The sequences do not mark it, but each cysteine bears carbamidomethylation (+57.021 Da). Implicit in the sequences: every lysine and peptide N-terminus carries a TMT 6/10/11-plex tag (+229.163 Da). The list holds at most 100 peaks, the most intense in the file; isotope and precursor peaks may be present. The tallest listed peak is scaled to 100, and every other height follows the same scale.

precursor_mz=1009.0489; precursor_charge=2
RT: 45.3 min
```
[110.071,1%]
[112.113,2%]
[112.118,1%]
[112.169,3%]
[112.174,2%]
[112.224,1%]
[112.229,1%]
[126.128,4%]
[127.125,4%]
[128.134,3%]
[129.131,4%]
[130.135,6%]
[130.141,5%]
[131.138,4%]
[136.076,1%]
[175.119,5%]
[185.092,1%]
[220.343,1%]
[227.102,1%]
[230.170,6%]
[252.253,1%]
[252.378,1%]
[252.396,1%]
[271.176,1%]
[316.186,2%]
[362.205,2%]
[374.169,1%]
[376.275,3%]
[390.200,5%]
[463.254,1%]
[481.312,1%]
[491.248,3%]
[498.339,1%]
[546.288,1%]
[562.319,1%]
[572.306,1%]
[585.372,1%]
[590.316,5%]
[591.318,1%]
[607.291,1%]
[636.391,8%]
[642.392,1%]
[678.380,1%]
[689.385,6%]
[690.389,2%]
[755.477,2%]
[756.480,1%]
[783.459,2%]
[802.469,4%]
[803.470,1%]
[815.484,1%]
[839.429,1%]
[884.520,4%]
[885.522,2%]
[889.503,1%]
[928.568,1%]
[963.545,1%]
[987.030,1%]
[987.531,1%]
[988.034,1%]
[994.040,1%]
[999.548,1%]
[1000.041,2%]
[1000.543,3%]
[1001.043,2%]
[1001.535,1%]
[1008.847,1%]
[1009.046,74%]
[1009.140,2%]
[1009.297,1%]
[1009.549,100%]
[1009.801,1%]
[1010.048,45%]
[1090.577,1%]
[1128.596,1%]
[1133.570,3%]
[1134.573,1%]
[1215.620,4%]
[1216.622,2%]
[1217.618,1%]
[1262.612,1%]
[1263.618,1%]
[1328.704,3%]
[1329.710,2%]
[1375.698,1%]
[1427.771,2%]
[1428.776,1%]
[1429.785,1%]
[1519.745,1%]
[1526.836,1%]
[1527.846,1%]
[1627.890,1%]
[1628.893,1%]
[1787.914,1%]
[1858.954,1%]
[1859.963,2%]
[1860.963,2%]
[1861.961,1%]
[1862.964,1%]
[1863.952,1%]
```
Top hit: CTVVISEDEIGSPLIR - very high
Elemental formula: C84[13C]4H150N21[15N]O29S | Calculated mass: 2016.0764 Da | Share of listed intensity explained: 87% | Bonds covered: 13 of 15 | Species: Oceanidesulfovibrio marinus | Measured neutral mass: 2016.083 Da | Peptide ends: one end was not made by the enzyme | Order taken from the database: P13-I15
Annotation: parent++ iso1 at 1009.55; parent++ at 1009.05; parent++ iso2 at 1010.05; reporter ion at 130.14; b4 at 689.39; intact tag at 230.17; b3 at 590.32; y1 at 175.12; b1 at 390.20; reporter ion at 130.14; y8 at 884.52; reporter ion at 127.13; reporter ion at 126.13; b5 at 802.47; reporter ion at 131.14; y11 at 1215.62; reporter ion at 129.13; parent-H2O++ iso1 at 1000.54; reporter ion at 128.13; b2 at 491.25; b8 at 1133.57; y12 at 1328.70; y13 at 1427.77; parent-H2O++ at 1000.04; y8 iso1 at 885.52; y7 at 755.48; parent-H2O++ iso2 at 1001.04; y11 iso1 at 1216.62; b4 iso1 at 690.39; y12 iso1 at 1329.71; a1 at 362.21; y4 at 498.34; y4-NH3 at 481.31; b5 iso1 at 803.47; y13 iso1 at 1428.78; b9 at 1262.61; y15 at 1627.89; b3 iso1 at 591.32; y9 at 999.55; y6 at 642.39; b8 iso1 at 1134.57; y14 at 1526.84; y15 iso1 at 1628.89; SP internal at 185.09; a3 at 562.32; y14 iso1 at 1527.85; y10 at 1128.60; b9 iso1 at 1263.62; b6 at 889.50; b12 at 1519.75; parent-H2O++ iso3 at 1001.54; b10 at 1375.70; a2 at 463.25; y7 iso1 at 756.48; y11 iso2 at 1217.62; y13 iso2 at 1429.79; b3-H2O at 572.31; y2-NH3 at 271.18; y5 at 585.37

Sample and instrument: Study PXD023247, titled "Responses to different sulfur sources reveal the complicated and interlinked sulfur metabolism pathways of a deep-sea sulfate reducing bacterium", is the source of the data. Taxonomy: Oceanidesulfovibrio marinus. The sample: run type: fraction series; strain: CS1; material: cells. Digestion: trypsin. The instrument in this experiment was Q Exactive Plus; ions were fragmented by HCD.